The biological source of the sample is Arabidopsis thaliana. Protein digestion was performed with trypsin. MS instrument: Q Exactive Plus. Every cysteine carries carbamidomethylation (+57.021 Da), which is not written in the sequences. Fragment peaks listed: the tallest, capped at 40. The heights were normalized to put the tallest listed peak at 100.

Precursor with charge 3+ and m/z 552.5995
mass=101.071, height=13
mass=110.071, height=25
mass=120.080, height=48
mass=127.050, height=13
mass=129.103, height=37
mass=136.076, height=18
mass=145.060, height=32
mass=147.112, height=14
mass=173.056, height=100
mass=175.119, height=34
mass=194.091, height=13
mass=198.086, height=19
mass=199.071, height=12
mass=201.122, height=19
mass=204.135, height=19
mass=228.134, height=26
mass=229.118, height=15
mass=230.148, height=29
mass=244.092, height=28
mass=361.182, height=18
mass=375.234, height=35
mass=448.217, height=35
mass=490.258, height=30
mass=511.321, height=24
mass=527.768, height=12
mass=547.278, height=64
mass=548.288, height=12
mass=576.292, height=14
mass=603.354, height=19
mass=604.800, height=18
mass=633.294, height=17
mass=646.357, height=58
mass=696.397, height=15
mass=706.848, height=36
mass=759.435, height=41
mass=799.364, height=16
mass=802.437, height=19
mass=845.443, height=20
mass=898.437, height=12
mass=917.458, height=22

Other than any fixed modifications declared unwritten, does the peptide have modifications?
No, nothing to report.

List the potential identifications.
DGAGFGPHDAQLDLSR (0.99)

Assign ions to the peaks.
| m/z | ion |
|---|---|
| 101.071 | imm. Q |
| 110.071 | imm. H |
| 120.080 | imm. F |
| 145.060 | a2 |
| 173.056 | b2 |
| 175.119 | y1 |
| 201.122 | LS internal |
| 229.118 | LD internal |
| 244.092 | b3 |
| 375.234 | y3 |
| 490.258 | y4 |
| 527.768 | y9++ |
| 576.292 | y10++ |
| 603.354 | y5 |
| 604.800 | y11++ |
| 706.848 | y13++ |
| 802.437 | y7 |
| 917.458 | y8 |
Further peaks fit a co-eluting peptide: VQVENDNVLVVSGER, charge 3, m/z 552.96; its peaks: b2 228.134, y3 361.182, y4 448.217, y5 547.278, y7 759.435